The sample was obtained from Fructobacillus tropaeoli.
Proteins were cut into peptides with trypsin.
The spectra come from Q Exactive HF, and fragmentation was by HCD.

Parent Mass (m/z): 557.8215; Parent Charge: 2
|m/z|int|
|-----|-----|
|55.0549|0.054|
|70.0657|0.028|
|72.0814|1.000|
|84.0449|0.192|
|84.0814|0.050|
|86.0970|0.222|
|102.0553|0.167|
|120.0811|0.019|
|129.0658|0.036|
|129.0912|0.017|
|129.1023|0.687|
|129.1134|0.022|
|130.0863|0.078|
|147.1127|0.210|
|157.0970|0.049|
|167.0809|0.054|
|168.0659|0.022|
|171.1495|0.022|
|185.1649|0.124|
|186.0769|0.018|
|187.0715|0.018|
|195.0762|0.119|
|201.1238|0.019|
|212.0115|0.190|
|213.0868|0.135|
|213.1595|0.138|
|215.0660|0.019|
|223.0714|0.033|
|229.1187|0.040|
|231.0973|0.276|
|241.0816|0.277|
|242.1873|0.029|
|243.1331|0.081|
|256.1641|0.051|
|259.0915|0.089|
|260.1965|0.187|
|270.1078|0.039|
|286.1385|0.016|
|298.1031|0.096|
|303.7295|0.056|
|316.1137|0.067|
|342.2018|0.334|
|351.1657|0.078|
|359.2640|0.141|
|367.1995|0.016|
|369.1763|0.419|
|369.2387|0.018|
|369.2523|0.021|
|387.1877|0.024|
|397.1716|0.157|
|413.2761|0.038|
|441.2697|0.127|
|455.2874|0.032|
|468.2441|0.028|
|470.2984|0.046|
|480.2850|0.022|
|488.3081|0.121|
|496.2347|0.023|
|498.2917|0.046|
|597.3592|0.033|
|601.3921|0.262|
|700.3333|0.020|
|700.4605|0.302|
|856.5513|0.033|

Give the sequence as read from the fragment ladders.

The precursor ion (m/z 557.8215, charge 2+) has a neutral mass of 1113.628 Da.

y ions: C-terminus first, starting mass water plus a proton (19.018):
y1 147.1127: +128.0949 = K
y2 260.1965: +113.0838 = L/I
y3 359.2640: +99.0675 = V
y4 488.3081: +129.0441 = E
y5 601.3921: +113.0840 = L/I
y6 700.4605: +99.0684 = V
y(n) 856.5513: +156.0908 = tentatively R, or G + V, order unknown
Last y ion to MH+: 258.08 = possibly E + E

Reading from the N-terminal end, the b series starts at a proton (1.007):
b2 259.0915: +258.0842 = possibly E + E
b3 316.1137: +57.0222 = G

b 316.1137 plus y 700.4605 differs from the neutral mass plus two protons by 99.07 = V

What the steps support is <gap 258.0842>GVVLEVLK; they leave the rest open. I and L are not distinguished.

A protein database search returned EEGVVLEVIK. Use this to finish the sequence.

Gap 258.0842 -> EE (258.085)
The peptide's calculated mass is 1113.628 Da.

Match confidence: 99%
Fragment ions:
147.1127 y1
260.1965 y2
359.2640 y3
488.3081 y4
601.3921 y5
700.4605 y6
856.5513 y8
259.0915 b2
316.1137 b3
129.1023 y1-18
130.0863 y1-17
242.1873 y2-18
470.2984 y4-18
241.0816 b2-18
298.1031 b3-18
397.1716 b4-18
496.2347 b5-18
102.0553 a1
231.0973 a2
157.0970 int. GV
185.1649 int. VL-28
187.0715 int. EG
201.1238 int. EV-28
213.1595 int. VL
229.1187 int. EV
243.1331 int. LE
256.1641 int. GVV
286.1385 int. EGV
342.2018 int. VLE
369.2523 int. GVVL
441.2697 int. VVLE
455.2874 int. LEVI
72.0814 imm(V)
84.0449 imm(E-18)
84.0814 imm(K-17)
86.0970 imm(L/I)